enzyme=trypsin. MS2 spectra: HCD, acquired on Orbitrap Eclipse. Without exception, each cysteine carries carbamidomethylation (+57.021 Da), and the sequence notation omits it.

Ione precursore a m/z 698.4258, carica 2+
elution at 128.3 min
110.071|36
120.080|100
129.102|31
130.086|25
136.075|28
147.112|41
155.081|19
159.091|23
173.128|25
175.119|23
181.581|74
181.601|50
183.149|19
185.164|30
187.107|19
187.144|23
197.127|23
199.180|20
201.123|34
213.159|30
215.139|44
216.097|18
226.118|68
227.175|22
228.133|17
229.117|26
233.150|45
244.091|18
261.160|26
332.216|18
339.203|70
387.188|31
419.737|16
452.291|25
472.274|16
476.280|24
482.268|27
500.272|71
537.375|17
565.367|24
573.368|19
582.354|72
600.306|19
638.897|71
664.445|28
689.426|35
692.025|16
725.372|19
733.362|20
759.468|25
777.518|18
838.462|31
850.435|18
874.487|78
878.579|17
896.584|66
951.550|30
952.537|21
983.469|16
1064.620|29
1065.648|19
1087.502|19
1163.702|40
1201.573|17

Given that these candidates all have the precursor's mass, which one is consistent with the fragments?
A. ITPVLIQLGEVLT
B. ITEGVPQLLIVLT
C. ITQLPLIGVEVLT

Candidate B. The b and y ion matches total 6 for A, 10 for B and 5 for C.

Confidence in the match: 99%
Fragment ions:
b5: 500.272
PQL internal: 339.203
y8: 896.584
y2: 233.150
b2: 215.139
b11: 1163.702
p-H2O^2: 689.426
TEGV internal: 387.188
b8: 838.462
b9: 951.550
b10: 1064.620
b5-H2O: 482.268
PQLLI internal: 565.367
a2: 187.144
b2-H2O: 197.127
b7: 725.372
y3: 332.216
y8-H2O: 878.579
a5: 472.274